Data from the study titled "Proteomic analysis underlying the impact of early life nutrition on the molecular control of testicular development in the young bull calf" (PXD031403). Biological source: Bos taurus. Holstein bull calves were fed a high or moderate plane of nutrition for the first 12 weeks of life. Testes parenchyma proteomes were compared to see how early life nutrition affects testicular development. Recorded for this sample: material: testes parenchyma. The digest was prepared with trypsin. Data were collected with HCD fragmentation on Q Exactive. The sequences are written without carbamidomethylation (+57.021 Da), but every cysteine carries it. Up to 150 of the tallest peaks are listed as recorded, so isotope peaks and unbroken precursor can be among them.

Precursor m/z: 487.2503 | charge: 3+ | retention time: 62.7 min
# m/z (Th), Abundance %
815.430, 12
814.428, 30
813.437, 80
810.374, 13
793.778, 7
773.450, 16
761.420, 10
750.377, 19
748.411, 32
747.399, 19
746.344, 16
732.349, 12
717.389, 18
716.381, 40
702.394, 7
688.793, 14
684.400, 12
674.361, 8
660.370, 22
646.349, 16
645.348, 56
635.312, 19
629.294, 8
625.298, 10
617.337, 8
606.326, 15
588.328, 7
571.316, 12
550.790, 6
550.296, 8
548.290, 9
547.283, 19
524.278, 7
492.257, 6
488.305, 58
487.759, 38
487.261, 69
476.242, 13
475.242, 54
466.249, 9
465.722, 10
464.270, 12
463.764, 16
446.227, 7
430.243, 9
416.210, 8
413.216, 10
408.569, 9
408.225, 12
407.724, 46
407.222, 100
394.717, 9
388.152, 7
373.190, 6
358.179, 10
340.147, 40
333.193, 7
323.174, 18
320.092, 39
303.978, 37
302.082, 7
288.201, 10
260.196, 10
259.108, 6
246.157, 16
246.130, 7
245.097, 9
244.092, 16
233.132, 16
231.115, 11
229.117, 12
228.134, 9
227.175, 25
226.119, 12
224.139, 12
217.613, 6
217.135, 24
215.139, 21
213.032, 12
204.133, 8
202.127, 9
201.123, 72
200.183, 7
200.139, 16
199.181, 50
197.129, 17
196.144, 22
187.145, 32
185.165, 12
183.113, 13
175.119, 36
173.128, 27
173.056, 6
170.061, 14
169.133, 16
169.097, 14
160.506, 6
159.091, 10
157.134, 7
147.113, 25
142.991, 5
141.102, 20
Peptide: GDM[Oxidation]ITLPAGIYHR - 0.99
Formula: C64H102N18O19S
Matched intensity: 30%
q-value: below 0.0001
Protein match: Acireductone dioxygenase (ADI1, Q3ZBL1)
Residues: 122-134
Observed mass: 1458.729 Da
Annotated peaks:
mz,ion
175.119,y1
475.242,y3
588.328,y4
645.348,y5
323.174,y5(2+)
716.381,y6
813.437,y7
407.222,y7(2+)
463.764,y8(2+)
173.056,b2
320.092,b3
302.082,b3-H2O
629.294,b6-H2O
226.119,int. PAG
407.724,y7(2+) M+1
408.225,y7(2+) M+2
476.242,y3 M+1
646.349,y5 M+1
717.389,y6 M+1